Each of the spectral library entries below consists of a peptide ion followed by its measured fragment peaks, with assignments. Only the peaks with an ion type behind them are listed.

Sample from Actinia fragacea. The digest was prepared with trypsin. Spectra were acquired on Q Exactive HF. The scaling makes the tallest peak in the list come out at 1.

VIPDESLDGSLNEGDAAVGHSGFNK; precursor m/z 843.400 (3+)
185.164   1.000 [a2] | 746.353   0.940 [y7] | 772.679   0.877 [y23³⁺] | 1159.540   0.622 [y12] | 342.127   0.581 [PDE internal]
845.422   0.580 [y8] | 1158.516   0.514 [y23²⁺] | 110.071   0.470 [immonium H] | 916.460   0.422 [y9] | 657.265   0.377 [PDESLD internal]
552.271   0.366 [y5] | 147.112   0.354 [y1] | 213.158   0.340 [b2] | 830.379   0.333 [y17²⁺] | 429.157   0.331 [PDES internal]
887.892   0.328 [y18²⁺] | 129.101   0.318 [y1-H2O] | 987.484   0.318 [y10] | 987.948   0.264 [y20²⁺] | 1052.467   0.223 [y21²⁺]
1109.982   0.223 [y22²⁺] | 1402.620   0.219 [y14] | 228.133   0.218 [AVG internal] | 1289.577   0.187 [y13+i] | 689.328   0.185 [y6]
1659.753   0.174 [y17] | 494.249   0.173 [y10²⁺] | 1288.583   0.173 [y13] | 944.431   0.163 [y19²⁺] | 1102.511   0.161 [y11]
701.814   0.152 [y14²⁺] | 244.091   0.147 [GDA internal] | 821.372   0.147 [y17-H2O²⁺]
Confidence: very high, 99%

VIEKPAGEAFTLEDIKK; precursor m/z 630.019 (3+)
120.080   1.000 [immonium F] | 185.164   0.778 [a2] | 129.102   0.742 [y1-H2O] | 846.489   0.552 [y7] | 895.484   0.393 [b9]
745.441   0.387 [y6] | 709.876   0.325 [y13²⁺] | 213.159   0.302 [b2] | 240.133   0.290 [EK-H2O internal] | 632.358   0.282 [y5]
993.556   0.239 [y8] | 147.112   0.237 [y1] | 275.207   0.191 [y2] | 824.449   0.174 [b8] | 388.289   0.154 [y3]
1418.747   0.151 [y13] | 503.316   0.132 [y4] | 838.449   0.113 [y15²⁺] | 773.922   0.109 [y14²⁺] | 130.086   0.107 [y1-NH3]
258.144   0.106 [EK internal] | 829.438   0.105 [y15-H2O²⁺] | 1064.594   0.105 [y9] | 215.138   0.104 [TL internal] | 355.159   0.102 [PAGE internal]
187.143   0.097 [TL-CO internal] | 358.159   0.094 [LED internal] | 700.875   0.087 [y13-H2O²⁺] | 423.747   0.086 [y7²⁺] | 894.987   0.080 [y16²⁺]
497.282   0.077 [y8²⁺] | 701.359   0.077 [y13-NH3²⁺] | 459.207   0.075 [TLED internal] | 426.195   0.073 [PAGEA internal] | 243.133   0.064 [IE internal]
1250.657   0.063 [y11] | 1042.555   0.062 [b10] | 448.247   0.062 [b9²⁺]
Confidence: very high, 99%

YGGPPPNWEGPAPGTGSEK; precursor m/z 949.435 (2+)
675.327   1.000 [y7] | 810.882   0.918 [y16²⁺] | 762.356   0.604 [y15²⁺] | 1523.707   0.580 [y15] | 900.438   0.550 [y10]
1426.651   0.449 [y14] | 136.075   0.326 [immonium Y] | 1029.479   0.321 [y11] | 1215.560   0.258 [y12] | 843.416   0.212 [y9]
472.217   0.203 [b5] | 375.164   0.181 [b4] | 839.394   0.172 [y17²⁺] | 278.112   0.155 [b3] | 155.081   0.133 [GP internal]
420.205   0.127 [y4] | 1329.588   0.122 [y13] | 127.086   0.118 [GP-CO internal] | 981.397   0.116 [b9-NH3] | 347.169   0.114 [a4]
1223.526   0.109 [b12] | 666.279   0.103 [b7-NH3] | 212.101   0.102 [PN internal] | 147.112   0.100 [y1] | 713.825   0.098 [y14²⁺]
1011.462   0.091 [y11-H2O] | 657.309   0.091 [y7-H2O] | 869.379   0.083 [b8] | 801.869   0.082 [y16-H2O²⁺] | 363.184   0.079 [y3]
578.270   0.079 [y6] | 721.322   0.070 [PPPNWE internal] | 252.132   0.070 [GPP internal] | 129.101   0.066 [y1-H2O] | 195.112   0.062 [PP internal]
998.428   0.059 [b9] | 309.152   0.054 [PPN internal] | 1197.543   0.051 [y12-H2O] | 444.220   0.049 [a5] | 940.429   0.048 [p-H2O²⁺]
529.223   0.048 [PGTGSE internal] | 940.910   0.047 [p-NH3²⁺] | 521.254   0.046 [y5] | 1505.683   0.046 [y15-H2O] | 592.284   0.042 [PPPNW internal]
Confidence: very high, 99%